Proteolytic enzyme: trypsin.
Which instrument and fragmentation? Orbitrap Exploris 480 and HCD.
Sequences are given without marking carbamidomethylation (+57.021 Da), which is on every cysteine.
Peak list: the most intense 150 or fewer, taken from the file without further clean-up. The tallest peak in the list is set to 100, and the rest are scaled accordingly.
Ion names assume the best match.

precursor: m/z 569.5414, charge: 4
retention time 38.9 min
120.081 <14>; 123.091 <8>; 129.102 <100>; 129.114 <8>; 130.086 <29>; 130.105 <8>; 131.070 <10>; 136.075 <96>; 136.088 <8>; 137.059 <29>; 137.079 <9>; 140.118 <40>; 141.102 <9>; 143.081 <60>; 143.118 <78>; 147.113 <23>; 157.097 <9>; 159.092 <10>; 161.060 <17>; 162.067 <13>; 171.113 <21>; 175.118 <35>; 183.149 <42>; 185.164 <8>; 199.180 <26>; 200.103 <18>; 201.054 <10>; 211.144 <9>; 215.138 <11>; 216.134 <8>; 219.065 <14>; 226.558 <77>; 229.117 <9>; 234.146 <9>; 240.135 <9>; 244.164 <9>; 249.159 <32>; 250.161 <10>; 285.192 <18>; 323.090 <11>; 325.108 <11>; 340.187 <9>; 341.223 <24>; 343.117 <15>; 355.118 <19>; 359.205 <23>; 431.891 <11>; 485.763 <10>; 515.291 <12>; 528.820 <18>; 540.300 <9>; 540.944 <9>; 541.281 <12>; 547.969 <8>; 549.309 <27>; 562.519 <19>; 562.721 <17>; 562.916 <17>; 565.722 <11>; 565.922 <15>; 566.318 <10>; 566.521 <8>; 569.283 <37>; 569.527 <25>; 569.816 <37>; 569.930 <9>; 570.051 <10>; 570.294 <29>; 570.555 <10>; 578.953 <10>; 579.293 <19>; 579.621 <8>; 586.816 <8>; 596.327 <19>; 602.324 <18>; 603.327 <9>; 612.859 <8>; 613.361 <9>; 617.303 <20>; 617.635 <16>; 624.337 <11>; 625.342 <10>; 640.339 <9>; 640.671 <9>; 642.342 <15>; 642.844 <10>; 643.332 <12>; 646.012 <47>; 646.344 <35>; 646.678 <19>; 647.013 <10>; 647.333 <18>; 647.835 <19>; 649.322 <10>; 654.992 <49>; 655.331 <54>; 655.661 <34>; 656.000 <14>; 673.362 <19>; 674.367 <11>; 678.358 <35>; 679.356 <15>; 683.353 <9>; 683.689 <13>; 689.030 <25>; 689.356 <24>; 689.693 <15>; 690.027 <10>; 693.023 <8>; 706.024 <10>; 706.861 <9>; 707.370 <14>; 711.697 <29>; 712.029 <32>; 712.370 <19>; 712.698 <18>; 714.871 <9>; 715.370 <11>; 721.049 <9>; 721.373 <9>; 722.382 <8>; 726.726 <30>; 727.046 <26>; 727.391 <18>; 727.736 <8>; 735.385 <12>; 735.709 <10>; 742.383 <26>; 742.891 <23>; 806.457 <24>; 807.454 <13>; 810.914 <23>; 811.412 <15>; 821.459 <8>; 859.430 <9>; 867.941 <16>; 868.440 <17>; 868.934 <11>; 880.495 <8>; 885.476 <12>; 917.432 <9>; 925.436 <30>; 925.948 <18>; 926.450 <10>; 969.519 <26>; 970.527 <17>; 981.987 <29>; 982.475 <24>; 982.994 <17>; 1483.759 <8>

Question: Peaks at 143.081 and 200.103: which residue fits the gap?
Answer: Gap: 57.022 | Match: glycine (G) | Residue mass: 57.021

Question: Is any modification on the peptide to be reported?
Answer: No.

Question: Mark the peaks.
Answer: y1 (175.118), y4 (549.309), y5 (678.358), y6 (806.457), y7 (969.519), y10++ (642.342), y11++ (706.861), y12 (1483.759), y12++ (742.383), y13++ (810.914), y13+++ (540.944), y14++ (867.941), y14+++ (578.953), y15++ (925.436), y15+++ (617.303), y16++ (981.987), y16+++ (654.992), y18+++ (711.697), y19+++ (735.385), b2 (143.081), b3 (200.103), y8-H2O++ (540.300), y14-NH3++ (859.430), F immonium (120.081), R immonium (129.114), Y immonium (136.075), Y immonium isotope (137.079), y13+++ isotope (541.281), y15+++ isotope (617.635), y10++ isotope (642.844), y16+++ isotope (655.331), y16+++ 2nd isotope (655.661), y16+++ 3rd isotope (656.000), y5 isotope (679.356), y18+++ isotope (712.029), y12++ isotope (742.891), y6 isotope (807.454), y13++ isotope (811.412), y14++ isotope (868.440), y14++ 2nd isotope (868.934), y7 isotope (970.527)

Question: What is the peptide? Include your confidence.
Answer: AAGILDNHAEGEKYKENFLR 99%

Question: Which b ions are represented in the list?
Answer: b2 and b3.

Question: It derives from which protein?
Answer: B12D protein (AXX17_At3g42170, A0A178V7L9), residues 85 to 104 (shared; other genes: 1).